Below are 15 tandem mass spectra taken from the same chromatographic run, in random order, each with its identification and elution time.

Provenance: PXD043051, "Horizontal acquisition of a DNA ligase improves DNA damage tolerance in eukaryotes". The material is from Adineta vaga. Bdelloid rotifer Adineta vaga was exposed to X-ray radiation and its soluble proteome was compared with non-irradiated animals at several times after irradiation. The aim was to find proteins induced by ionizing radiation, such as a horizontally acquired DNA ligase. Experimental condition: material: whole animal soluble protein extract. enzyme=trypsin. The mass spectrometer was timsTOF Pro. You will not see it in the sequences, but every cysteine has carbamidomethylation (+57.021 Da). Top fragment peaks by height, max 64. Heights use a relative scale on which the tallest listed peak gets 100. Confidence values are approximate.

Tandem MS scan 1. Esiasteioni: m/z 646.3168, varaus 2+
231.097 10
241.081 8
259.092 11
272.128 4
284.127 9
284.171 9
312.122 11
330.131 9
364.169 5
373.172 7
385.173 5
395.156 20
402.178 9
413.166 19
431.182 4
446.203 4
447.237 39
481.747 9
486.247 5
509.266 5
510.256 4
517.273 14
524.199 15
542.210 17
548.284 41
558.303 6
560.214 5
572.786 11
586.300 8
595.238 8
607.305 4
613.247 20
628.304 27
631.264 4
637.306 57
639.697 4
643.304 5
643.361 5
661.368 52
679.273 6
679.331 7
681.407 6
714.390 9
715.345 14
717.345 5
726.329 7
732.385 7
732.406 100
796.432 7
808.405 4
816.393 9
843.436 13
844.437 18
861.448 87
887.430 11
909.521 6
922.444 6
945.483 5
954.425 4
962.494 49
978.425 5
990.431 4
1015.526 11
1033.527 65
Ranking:
#1 EEATEALTYHK (firm)
Peak labels:
a2 231.097
b2-H2O 241.081
b2 259.092
y2 284.171
b3-H2O 312.122
b3 330.131
ATEA internal 373.172
TYH internal 402.178
b4-H2O 413.166
b4 431.182
y3 447.237
y8^2 481.747
y9^2 517.273
b5-H2O 542.210
y4 548.284
b5 560.214
y10-H2O^2 572.786
b6-H2O 613.247
b6 631.264
precursor-H2O^2 637.306
y5-H2O 643.361
y5 661.368
y6-H2O 714.390
b7-H2O 726.329
y6 732.406
y7-H2O 843.436
y7-NH3 844.437
y7 861.448
y8-NH3 945.483
y8 962.494
b9-H2O 990.431
y9-H2O 1015.526
y9 1033.527
RT: 19.7 min

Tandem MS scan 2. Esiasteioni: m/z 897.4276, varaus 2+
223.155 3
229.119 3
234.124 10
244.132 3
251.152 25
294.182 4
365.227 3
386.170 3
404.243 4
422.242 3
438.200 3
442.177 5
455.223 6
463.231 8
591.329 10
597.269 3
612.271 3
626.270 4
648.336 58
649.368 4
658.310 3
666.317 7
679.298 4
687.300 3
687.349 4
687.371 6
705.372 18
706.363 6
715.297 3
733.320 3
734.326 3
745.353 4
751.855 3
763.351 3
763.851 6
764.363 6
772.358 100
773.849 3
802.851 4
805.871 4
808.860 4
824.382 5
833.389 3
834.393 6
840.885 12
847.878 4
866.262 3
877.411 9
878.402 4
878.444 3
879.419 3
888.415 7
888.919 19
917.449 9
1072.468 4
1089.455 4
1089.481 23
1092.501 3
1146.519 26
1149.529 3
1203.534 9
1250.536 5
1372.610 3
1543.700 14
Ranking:
#1 LHPDKNPDNDPEQFK (firm)
Peak labels:
a2 223.155
b2 251.152
y2 294.182
y3 422.242
PDKN internal 455.223
b4 463.231
b5 591.329
y5 648.336
y11^2 666.317
b6-H2O 687.349
b6 705.372
y6-H2O 745.353
y6 763.351
y13-NH3^2 763.851
y13^2 772.358
b14^2 824.382
y14^2 840.885
y7 877.411
precursor-H2O^2 888.415
precursor-NH3^2 888.919
b8 917.449
y9-NH3 1072.468
y9 1089.481
b10 1146.519
y10 1203.534
b12 1372.610
y13 1543.700
RT: 17.4 min

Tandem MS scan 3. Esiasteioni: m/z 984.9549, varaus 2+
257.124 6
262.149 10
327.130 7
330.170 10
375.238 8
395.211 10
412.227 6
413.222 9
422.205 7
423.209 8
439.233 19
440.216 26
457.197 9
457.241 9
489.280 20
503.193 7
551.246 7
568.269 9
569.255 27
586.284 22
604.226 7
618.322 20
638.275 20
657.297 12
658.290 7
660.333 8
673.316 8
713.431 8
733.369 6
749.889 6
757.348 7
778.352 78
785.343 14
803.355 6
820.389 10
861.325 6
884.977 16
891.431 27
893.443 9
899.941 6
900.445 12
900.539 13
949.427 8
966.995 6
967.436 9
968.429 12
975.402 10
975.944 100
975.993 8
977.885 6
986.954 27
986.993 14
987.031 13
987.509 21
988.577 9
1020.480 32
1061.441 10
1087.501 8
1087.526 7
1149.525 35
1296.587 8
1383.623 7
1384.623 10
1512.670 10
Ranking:
#1 QQSLESFEEICENLSR (firm)
Peak labels:
b2 257.124
y2 262.149
b3-NH3 327.130
y3 375.238
b4-H2O 439.233
b4-NH3 440.216
b4 457.241
y4 489.280
b5-H2O 568.269
b5-NH3 569.255
b5 586.284
y5 618.322
b6 673.316
y6 778.352
b7-NH3 803.355
b7 820.389
y7 891.431
b8 949.427
precursor-H2O^2 975.944
y8 1020.480
b9-NH3 1061.441
y9 1149.525
y10 1296.587
y11 1383.623
y11+i 1384.623
y12 1512.670
RT: 69.4 min

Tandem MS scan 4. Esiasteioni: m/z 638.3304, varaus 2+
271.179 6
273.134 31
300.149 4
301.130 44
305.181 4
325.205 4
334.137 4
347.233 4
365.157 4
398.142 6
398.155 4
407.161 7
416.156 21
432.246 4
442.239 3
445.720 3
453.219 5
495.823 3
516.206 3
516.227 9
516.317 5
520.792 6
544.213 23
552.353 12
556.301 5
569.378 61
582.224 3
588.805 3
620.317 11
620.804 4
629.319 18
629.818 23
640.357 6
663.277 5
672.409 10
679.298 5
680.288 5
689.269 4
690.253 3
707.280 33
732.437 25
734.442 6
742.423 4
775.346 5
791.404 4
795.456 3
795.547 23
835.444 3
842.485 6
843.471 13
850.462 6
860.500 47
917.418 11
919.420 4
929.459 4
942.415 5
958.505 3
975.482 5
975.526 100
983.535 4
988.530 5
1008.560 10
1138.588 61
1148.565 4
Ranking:
#1 HYDQYPLALR (firm)
Peak labels:
y2-NH3 271.179
a2 273.134
b2 301.130
b3-H2O 398.142
b3 416.156
b4 544.213
y5-NH3 552.353
y5 569.378
precursor-H2O^2 629.319
precursor-NH3^2 629.818
b5-H2O 689.269
b5-NH3 690.253
b5 707.280
y6 732.437
y7-NH3 843.471
y7 860.500
b7 917.418
y8-NH3 958.505
y8 975.526
y9 1138.588
RT: 36.9 min

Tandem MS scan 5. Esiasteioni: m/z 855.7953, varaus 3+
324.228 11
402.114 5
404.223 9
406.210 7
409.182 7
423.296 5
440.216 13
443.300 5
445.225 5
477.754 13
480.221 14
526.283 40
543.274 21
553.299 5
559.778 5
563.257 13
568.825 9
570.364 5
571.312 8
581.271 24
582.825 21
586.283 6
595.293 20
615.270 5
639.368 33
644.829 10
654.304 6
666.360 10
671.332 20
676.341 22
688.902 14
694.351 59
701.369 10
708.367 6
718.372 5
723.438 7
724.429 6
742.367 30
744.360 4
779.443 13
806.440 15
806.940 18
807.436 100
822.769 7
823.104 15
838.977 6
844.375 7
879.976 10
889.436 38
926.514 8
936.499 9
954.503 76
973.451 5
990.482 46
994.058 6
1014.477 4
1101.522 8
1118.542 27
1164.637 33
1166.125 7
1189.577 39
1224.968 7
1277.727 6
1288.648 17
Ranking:
#1 VHGDATLIFPLLVAQTFAQHMQK (firm)
Peak labels:
PLL internal 324.228
b8^2 404.223
y3 406.210
b4 409.182
PLLV internal 423.296
y7^2 445.225
b9^2 477.754
b5 480.221
b10^2 526.283
y4 543.274
y9^2 559.778
b6-H2O 563.257
b6 581.271
b11^2 582.825
y10-H2O^2 586.283
y10^2 595.293
b12^2 639.368
y11^2 644.829
y5-NH3 654.304
a7 666.360
y5 671.332
b7-H2O 676.341
b13^2 688.902
b7 694.351
y12^2 701.369
b14^2 724.429
y6 742.367
b15-H2O^2 779.443
y14^2 806.440
y14^2+i 806.940
b8 807.436
y22^3 822.769
y22^3+i 823.104
b16^2 838.977
y15^2 879.976
y7 889.436
a9 926.514
b9 954.503
y8-NH3 973.451
y8 990.482
y9-NH3 1101.522
y9 1118.542
b11 1164.637
y10 1189.577
b12 1277.727
y11 1288.648
RT: 94.1 min

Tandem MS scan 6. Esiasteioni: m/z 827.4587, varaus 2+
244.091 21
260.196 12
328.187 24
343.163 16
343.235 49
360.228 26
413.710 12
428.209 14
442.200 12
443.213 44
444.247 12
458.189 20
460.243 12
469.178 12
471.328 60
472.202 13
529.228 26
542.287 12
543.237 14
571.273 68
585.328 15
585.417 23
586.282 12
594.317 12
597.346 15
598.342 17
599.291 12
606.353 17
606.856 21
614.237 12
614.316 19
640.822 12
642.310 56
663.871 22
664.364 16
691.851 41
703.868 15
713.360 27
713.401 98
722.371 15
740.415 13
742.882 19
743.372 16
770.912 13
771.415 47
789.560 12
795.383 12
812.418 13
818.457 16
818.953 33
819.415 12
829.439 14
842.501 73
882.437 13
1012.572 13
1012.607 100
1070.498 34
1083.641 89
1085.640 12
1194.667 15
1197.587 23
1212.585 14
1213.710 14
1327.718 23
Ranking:
#1 IDVDQAGLEEIKPVK (firm)
Peak labels:
DQ internal 244.091
b3 328.187
VDQ internal 343.163
y3 343.235
b4 443.213
DVDQ internal 458.189
y4 471.328
b5 571.273
y11-H2O^2 597.346
y11^2 606.353
y11^2+i 606.856
a6 614.316
b6 642.310
y12^2 663.871
y13^2 713.401
y14^2 770.912
b8-NH3 795.383
b8 812.418
precursor-H2O^2 818.457
precursor-NH3^2 818.953
y7 842.501
y9 1012.607
b10 1070.498
y10 1083.641
y11-NH3 1194.667
RT: 50.5 min

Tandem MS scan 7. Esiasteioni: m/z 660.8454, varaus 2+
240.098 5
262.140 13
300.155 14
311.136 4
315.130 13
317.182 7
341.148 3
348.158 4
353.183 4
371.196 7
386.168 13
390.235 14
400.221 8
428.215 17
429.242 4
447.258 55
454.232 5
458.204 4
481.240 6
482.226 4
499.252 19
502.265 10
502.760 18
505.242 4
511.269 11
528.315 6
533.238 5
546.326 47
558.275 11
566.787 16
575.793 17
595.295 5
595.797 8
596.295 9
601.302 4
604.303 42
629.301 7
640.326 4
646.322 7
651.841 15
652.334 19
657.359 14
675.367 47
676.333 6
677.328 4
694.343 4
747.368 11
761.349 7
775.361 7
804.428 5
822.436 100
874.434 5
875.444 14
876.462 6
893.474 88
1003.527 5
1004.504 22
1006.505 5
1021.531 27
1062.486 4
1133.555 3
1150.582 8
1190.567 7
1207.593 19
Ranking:
#1 LGEQAFEVGKDK (firm)
Peak labels:
y2 262.140
b3 300.155
GEQ internal 315.130
AFE internal 348.158
GEQA internal 386.168
y3 390.235
a4 400.221
b4 428.215
y4-H2O 429.242
y4 447.258
b5-H2O 481.240
b5-NH3 482.226
b5 499.252
y9-H2O^2 502.265
y9-NH3^2 502.760
y9^2 511.269
y5-H2O 528.315
y5 546.326
y10-H2O^2 566.787
y10^2 575.793
y11-H2O^2 595.295
y11^2 604.303
b6 646.322
precursor-H2O^2 651.841
precursor-NH3^2 652.334
y6-H2O 657.359
y6 675.367
a7 747.368
b7 775.361
y7-H2O 804.428
y7 822.436
b8 874.434
y8 893.474
y9-H2O 1003.527
y9-NH3 1004.504
y9 1021.531
y10-NH3 1133.555
y10 1150.582
y11-NH3 1190.567
y11 1207.593
RT: 28.6 min

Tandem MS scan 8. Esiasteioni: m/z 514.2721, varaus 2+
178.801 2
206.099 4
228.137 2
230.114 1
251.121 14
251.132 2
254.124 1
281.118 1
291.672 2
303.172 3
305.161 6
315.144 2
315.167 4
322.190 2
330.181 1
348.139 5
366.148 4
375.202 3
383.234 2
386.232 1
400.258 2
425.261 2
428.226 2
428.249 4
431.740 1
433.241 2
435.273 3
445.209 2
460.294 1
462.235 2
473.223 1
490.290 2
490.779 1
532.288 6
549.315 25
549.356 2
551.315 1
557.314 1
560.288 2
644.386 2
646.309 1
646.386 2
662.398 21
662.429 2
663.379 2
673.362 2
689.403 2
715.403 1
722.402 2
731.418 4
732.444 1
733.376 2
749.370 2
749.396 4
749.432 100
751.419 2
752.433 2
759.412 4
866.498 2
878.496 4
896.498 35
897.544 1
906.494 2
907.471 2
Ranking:
#1 MFSINLFR (firm)
Peak labels:
a2 251.121
y2-NH3 305.161
SIN internal 315.167
y2 322.190
b3-H2O 348.139
b3 366.148
NLF internal 375.202
SINL internal 428.249
y3 435.273
FSIN internal 462.235
y4-NH3 532.288
y4 549.315
y5 662.398
y6-H2O 731.418
y6 749.432
y7-H2O 878.496
y7 896.498
RT: 73.1 min

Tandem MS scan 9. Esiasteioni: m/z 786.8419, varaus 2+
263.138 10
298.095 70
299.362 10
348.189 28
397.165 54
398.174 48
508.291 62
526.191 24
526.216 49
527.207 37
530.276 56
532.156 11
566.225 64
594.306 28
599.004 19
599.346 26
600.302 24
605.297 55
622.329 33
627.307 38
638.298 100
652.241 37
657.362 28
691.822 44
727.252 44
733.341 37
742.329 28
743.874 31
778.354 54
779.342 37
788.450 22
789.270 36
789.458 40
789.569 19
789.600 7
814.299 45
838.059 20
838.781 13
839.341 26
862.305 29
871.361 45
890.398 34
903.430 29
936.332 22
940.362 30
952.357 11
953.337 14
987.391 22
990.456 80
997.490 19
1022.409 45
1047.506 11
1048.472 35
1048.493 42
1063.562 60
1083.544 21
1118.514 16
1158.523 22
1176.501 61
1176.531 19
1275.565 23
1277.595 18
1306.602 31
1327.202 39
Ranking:
#1 CHVEGCAHNYVAR (firm)
Peak labels:
b2 298.095
b3 397.165
y4 508.291
b4 526.216
y5-NH3 605.297
y5 622.329
y11^2 638.298
b7 814.299
y8 990.456
y10-H2O 1158.523
y10 1176.531
y11 1275.565
RT: 8.9 min

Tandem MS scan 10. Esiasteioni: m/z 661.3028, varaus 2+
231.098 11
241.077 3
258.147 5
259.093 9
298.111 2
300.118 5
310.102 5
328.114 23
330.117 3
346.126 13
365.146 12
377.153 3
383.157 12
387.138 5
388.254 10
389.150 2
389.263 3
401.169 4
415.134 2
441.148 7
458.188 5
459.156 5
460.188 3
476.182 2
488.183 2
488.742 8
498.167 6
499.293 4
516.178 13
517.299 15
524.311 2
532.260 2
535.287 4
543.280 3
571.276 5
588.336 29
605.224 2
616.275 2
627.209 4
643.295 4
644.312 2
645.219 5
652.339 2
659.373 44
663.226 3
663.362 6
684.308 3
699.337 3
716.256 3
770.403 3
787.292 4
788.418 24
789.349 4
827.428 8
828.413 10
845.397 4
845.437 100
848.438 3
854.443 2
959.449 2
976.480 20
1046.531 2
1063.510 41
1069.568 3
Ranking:
#1 EESMGEAAELQK (firm)
Peak labels:
a2 231.098
y2-NH3 258.147
b2 259.093
b3-H2O 328.114
b3 346.126
y3 388.254
MGEA internal 389.150
EAAE internal 401.169
b4-H2O 459.156
y9^2 488.742
y4-H2O 499.293
b5-H2O 516.178
y4 517.299
y10^2 532.260
y5 588.336
b6-H2O 645.219
y6 659.373
b6 663.226
b7-H2O 716.256
y7-H2O 770.403
b8-H2O 787.292
y7 788.418
y8-H2O 827.428
y8-NH3 828.413
y8 845.437
y9-NH3 959.449
y9 976.480
y10 1063.510
RT: 26.9 min

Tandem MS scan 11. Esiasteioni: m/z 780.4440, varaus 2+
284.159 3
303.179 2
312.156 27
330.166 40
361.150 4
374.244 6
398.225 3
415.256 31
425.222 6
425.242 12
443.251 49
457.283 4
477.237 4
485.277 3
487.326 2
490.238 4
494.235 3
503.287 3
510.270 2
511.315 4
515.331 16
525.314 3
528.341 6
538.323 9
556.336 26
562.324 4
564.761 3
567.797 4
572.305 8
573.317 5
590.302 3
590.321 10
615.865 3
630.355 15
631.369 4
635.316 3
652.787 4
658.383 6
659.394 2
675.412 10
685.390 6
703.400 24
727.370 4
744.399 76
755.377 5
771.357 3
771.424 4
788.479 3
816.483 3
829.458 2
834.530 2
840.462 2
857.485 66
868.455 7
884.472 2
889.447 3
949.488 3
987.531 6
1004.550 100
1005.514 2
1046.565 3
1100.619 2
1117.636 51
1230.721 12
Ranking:
#1 LSEIIFLNDVIQR (firm)
Peak labels:
y2 303.179
b3-H2O 312.156
b3 330.166
IIF internal 374.244
a4 415.256
b4-H2O 425.242
b4 443.251
IIFL internal 487.326
EIIF internal 503.287
y4 515.331
a5 528.341
b5-H2O 538.323
b5 556.336
y10^2 615.865
y5 630.355
a6 675.412
b6-H2O 685.390
b6 703.400
y6-NH3 727.370
y6 744.399
b7 816.483
y7-NH3 840.462
y7 857.485
y8-NH3 987.531
y8 1004.550
y9-NH3 1100.619
y9 1117.636
y10 1230.721
RT: 82.9 min

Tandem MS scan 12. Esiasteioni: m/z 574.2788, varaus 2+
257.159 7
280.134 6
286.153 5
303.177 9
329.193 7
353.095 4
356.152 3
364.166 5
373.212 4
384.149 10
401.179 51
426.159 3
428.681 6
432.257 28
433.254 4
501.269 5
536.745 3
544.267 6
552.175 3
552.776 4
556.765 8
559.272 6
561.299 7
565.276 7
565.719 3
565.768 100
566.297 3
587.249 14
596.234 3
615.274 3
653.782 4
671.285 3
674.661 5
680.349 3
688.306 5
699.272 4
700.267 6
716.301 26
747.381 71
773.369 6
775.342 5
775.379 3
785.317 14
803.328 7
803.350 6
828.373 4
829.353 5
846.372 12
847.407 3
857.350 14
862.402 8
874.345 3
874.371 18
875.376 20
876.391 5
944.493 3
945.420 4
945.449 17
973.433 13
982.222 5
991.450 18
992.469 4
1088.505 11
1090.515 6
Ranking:
#1 REDWESAVR (firm)
Peak labels:
y2-NH3 257.159
b2 286.153
b3-NH3 384.149
b3 401.179
b7-H2O^2 428.681
y4 432.257
y5-NH3 544.267
y5 561.299
precursor-H2O^2 565.276
precursor-NH3^2 565.768
b4 587.249
a5 688.306
b5-NH3 699.272
b5 716.301
y6 747.381
a6 775.342
b6-H2O 785.317
b6 803.328
a7 846.372
b7-NH3 857.350
y7 862.402
b7 874.371
a8 945.449
b8 973.433
y8 991.450
RT: 22.0 min

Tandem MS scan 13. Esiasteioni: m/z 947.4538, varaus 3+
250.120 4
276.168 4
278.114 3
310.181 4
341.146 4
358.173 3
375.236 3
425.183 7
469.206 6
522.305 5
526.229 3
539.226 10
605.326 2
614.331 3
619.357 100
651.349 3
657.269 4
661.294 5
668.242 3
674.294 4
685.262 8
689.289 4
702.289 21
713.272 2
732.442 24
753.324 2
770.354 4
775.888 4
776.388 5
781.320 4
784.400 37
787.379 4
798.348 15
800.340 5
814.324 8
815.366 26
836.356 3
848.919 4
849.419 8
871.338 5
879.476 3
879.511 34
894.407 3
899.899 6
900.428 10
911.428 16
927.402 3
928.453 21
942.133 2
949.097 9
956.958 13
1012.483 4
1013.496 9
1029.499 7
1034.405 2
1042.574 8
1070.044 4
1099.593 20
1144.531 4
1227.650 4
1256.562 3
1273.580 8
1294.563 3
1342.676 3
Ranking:
#1 NYFNYLLTDEPQDQGYFIPFVTR (firm)
Peak labels:
a2 250.120
y2 276.168
b2 278.114
y5^2 310.181
PQD internal 341.146
y3 375.236
b3 425.183
PQDQ internal 469.206
y4 522.305
PQDQG internal 526.229
b4 539.226
y10-H2O^2 605.326
y10^2 614.331
y5 619.357
a5 674.294
b5-NH3 685.262
PQDQGY internal 689.289
b5 702.289
y6 732.442
y13-NH3^2 775.888
y13-NH3^2+i 776.388
y13^2 784.400
a6 787.379
b6-NH3 798.348
b6 815.366
y14^2 848.919
y14^2+i 849.419
y7 879.511
b7-NH3 911.428
b7 928.453
y16^2 956.958
b8-NH3 1012.483
y17^2 1013.496
b8 1029.499
y8 1042.574
y18^2 1070.044
y9 1099.593
b9 1144.531
y10 1227.650
b10-NH3 1256.562
b10 1273.580
y11 1342.676
RT: 96.3 min

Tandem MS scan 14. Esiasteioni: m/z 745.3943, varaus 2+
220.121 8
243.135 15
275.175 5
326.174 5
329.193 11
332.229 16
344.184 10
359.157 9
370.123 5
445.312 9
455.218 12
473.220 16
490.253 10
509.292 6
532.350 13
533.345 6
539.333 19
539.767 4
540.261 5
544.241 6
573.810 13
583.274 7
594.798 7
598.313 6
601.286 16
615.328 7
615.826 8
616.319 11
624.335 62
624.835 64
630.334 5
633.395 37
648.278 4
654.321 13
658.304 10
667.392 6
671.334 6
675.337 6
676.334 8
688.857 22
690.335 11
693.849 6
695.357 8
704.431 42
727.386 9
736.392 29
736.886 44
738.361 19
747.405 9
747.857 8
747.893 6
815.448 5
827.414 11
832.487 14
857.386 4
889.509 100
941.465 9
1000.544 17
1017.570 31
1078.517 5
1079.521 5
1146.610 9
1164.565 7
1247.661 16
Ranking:
#1 LETEQGQATSLGKK (firm)
Peak labels:
b2 243.135
b3-H2O 326.174
y3 332.229
b3 344.184
TEQ internal 359.157
y4 445.312
b4-H2O 455.218
b4 473.220
y10^2 509.292
y5 532.350
y11^2 573.810
b5-H2O 583.274
b5 601.286
y12-H2O^2 615.328
y12-NH3^2 615.826
y12^2 624.335
y12^2+i 624.835
y6 633.395
b6 658.304
y13^2 688.857
y7 704.431
precursor-H2O^2 736.392
precursor-NH3^2 736.886
y8 832.487
y9 889.509
y10-NH3 1000.544
y10 1017.570
y11 1146.610
y12 1247.661
Probably mixed in: IATQHNCQPIPGR (2+), giving y3 329.193, y5 539.333, y6 667.392, y8 941.465, y9 1078.517
RT: 12.9 min

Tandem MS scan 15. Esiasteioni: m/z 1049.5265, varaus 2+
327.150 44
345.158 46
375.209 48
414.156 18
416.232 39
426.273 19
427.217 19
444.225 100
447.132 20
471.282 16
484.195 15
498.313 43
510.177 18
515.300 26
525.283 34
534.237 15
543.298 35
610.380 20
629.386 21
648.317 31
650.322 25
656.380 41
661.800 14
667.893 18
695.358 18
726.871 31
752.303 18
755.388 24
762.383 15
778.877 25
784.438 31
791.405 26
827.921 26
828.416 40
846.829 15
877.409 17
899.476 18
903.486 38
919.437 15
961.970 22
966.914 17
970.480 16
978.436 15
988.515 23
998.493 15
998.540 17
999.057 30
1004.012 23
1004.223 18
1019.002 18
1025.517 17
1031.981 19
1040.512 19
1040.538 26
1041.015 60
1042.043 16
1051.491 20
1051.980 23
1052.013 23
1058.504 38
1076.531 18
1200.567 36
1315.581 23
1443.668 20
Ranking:
#1 GTWVVLQNCHLAASWMPK (firm)
Peak labels:
b3-H2O 327.150
b3 345.158
y3 375.209
a4 416.232
b4 444.225
a5 515.300
b5-H2O 525.283
b5 543.298
y5 648.317
b6 656.380
b7 784.438
y14^2 827.921
y14^2+i 828.416
y8 903.486
b16-NH3^2 919.437
y16-NH3^2 961.970
y16^2 970.480
precursor-H2O^2 1040.512
y9 1040.538
precursor-NH3^2 1041.015
b9 1058.504
y10 1200.567
RT: 73.1 min